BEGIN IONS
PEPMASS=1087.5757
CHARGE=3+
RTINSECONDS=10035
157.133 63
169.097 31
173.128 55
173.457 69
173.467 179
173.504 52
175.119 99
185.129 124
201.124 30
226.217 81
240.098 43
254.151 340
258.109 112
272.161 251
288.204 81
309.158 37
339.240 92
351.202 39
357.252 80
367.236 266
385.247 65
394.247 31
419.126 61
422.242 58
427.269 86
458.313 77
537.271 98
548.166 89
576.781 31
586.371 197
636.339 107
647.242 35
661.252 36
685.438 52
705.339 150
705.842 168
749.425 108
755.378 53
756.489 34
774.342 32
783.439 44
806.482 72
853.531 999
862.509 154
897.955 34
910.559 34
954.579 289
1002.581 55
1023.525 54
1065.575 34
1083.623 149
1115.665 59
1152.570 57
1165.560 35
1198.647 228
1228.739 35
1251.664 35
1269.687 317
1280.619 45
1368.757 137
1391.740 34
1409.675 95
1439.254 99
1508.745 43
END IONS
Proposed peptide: ALSIPPNIDVLLC(+58.01)EQEVVADETPAVQAVLR
Probability correct: 99%
Alternatives: none
Chemical formula: C143H238N36O48S
Monoisotopic mass: 3259.7010 Da
Precursor error: +1.3 ppm
Intensity explained: 69%
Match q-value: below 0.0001
Protein match: ATP-binding cassette sub-family F member 1 (ABCF1, Q8NE71)
Protein positions: 353-382
Order not fixed by the main ion series: A1-L2, P5-I8, D9-V17, P23-A24, A27-V28
Peak identities: a2 157.13; internal-PA 169.10; internal-LS-CO 173.13; y1 175.12; b2 185.13; internal-LS 201.12; internal-EQ-H2O 240.10; b3-H2O 254.15; internal-EQ 258.11; b3 272.16; y2 288.20; internal-PPN 309.16; a4 357.25; b4-H2O 367.24; b4 385.25; internal-C(+58.01)EQ 419.13; internal-IPPN 422.24; y8^2 427.27; y4 458.31; internal-PPNID 537.27; internal-C(+58.01)EQE 548.17; y5 586.37; internal-PPNIDV 636.34; y6 685.44; b8 806.48; y8 853.53; y9 954.58; y10 1083.62; y11 1198.65; b12-H2O 1228.74; y12 1269.69; y13 1368.76

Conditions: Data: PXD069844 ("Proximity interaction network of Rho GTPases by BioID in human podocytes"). The biological source of the sample is Homo sapiens. BioID proximity labelling in immortalized human podocytes with BirA-tagged RhoA, Rac1 and Cdc42 baits. Baits cover wild-type, nucleotide-free and constitutively active forms to map interactors of each nucleotide state. Recorded for this sample: material: immortalized podocytes, streptavidin pulldown; treatment: BioID bait Cdc42; genotype: wild type. Protein cleavage by trypsin. Spectra were acquired on Orbitrap Fusion.